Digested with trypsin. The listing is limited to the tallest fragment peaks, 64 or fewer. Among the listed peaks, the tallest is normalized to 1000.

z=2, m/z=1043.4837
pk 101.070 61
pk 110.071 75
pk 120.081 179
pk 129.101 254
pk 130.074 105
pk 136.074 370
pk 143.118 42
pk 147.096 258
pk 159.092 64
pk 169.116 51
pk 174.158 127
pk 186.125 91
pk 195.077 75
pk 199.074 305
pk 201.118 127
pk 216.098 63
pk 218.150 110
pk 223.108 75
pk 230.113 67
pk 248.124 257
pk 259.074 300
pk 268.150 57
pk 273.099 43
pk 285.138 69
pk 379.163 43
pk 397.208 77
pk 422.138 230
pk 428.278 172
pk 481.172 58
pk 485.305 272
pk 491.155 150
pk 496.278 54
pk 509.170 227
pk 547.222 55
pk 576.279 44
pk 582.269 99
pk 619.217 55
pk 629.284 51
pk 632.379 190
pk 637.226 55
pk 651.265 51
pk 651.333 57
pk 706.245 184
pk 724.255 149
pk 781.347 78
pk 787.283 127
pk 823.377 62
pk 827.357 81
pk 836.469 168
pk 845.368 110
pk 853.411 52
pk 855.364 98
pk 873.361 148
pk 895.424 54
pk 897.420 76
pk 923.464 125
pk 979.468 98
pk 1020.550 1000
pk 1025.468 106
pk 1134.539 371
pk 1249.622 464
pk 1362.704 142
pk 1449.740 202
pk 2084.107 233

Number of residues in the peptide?
It contains 19 residues.

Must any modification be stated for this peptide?
Yes. Modification list: cyclisation to pyroglutamate on the N-terminus and oxidation on M2.

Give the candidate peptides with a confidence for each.
(-17.03)-QM(+15.99)YSQSINDPSGFFGPLAK
Estimated confidence: high, 99%

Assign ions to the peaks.
218.150 -> y2 | 485.305 -> y5 | 632.379 -> y6 | 836.469 -> y8 | 1020.550 -> y10 | 1249.622 -> y12 | 1362.704 -> y13 | 1449.740 -> y14 | 259.074 -> b2 | 422.138 -> b3 | 509.170 -> b4 | 637.226 -> b5 | 724.255 -> b6 | 129.101 -> y1-18 | 195.077 -> b2-64 | 491.155 -> b4-18 | 619.217 -> b5-18 | 706.245 -> b6-18 | 481.172 -> a4 | 216.098 -> int. SQ | 379.163 -> int. YSQ | 101.070 -> imm. Q | 120.081 -> imm. F | 136.074 -> imm. Y

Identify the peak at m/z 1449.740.
The ion y14 gives the peak at m/z 1449.740; it corresponds to the last 14 residues (SINDPSGFFGPLAK), charge 1+.

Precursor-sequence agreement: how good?
Theoretical m/z = 1043.4829, thus error = +0.7 ppm.

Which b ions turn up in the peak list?
b2, b3, b4, b5 and b6.